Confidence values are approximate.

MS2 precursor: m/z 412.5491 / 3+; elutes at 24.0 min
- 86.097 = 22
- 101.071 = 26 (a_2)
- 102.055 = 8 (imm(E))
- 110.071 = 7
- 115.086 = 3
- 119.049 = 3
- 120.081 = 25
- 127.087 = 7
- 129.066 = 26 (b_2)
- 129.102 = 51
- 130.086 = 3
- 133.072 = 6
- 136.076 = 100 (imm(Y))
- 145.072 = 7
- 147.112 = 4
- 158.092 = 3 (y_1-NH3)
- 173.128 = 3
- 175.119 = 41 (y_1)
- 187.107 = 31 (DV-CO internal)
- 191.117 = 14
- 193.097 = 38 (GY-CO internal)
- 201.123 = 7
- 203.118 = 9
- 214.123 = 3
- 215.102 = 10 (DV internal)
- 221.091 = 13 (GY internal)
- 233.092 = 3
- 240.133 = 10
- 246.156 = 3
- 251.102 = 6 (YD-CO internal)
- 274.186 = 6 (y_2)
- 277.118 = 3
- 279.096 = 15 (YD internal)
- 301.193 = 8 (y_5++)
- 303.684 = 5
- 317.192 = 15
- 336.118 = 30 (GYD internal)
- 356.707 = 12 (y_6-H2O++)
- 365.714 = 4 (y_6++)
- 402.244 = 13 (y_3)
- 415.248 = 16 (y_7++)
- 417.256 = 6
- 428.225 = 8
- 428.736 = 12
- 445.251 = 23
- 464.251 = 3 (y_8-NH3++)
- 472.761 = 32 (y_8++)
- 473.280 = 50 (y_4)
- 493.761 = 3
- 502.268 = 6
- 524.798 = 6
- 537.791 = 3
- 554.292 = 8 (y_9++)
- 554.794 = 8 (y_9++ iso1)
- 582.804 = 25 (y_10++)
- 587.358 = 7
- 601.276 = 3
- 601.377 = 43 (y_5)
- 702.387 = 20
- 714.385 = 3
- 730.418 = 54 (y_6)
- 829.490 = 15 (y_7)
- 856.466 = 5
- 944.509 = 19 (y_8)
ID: AGYDVEKAQVR [confident, 99%]
Modified residues: none; Calculated monoisotopic mass: 1234.6306 Da; Bond coverage: 10 of 10; Stretches of unproven order: none

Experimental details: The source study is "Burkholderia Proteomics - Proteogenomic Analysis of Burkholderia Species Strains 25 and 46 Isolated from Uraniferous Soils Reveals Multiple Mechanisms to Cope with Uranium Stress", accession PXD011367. The origin of the sample is Burkholderia sp. H5.7(2011). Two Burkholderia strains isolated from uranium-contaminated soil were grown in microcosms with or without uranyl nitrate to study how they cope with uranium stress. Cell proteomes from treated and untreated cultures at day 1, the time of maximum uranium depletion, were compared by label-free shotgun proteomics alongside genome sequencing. Recorded for this sample: strain: SRS-46; genome: SAMN08567954; material: cells; treatment: uranyl nitrate; dose: 1000 µM uranium; time: 1 day; medium: 4 M medium with 0.04% yeast extract. Digested with trypsin. The peptides were measured on Q Exactive.